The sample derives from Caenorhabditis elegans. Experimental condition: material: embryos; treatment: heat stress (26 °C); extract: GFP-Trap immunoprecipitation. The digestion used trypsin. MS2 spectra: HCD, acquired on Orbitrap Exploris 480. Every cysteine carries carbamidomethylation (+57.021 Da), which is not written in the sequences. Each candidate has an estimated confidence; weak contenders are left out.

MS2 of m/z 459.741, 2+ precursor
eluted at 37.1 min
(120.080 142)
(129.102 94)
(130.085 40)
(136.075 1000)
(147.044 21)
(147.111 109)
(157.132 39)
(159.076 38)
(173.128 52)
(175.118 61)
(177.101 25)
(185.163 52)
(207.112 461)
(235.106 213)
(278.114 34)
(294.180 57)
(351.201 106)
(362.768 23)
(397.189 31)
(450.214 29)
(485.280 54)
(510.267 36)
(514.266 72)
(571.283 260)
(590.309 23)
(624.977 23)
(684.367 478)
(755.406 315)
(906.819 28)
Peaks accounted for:
y1	147.111
y2	294.180
y3	351.201
y4	514.266
y5	571.283
y6	684.367
y7	755.406
b2	235.106
y1-H2O	129.102
y1-NH3	130.085
a2	207.112
internal-GYG	278.114
immonium F	120.080
immonium Y	136.075
Candidate peptides:
- YALGYGFK - 99%
Share of listed intensity explained: 86% | Backbone bonds with an ion: 7 of 7 | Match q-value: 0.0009 | Source protein: LiPocalin-Related protein (lpr-4, Q23164) | Protein positions: 249-256 | Species: Caenorhabditis elegans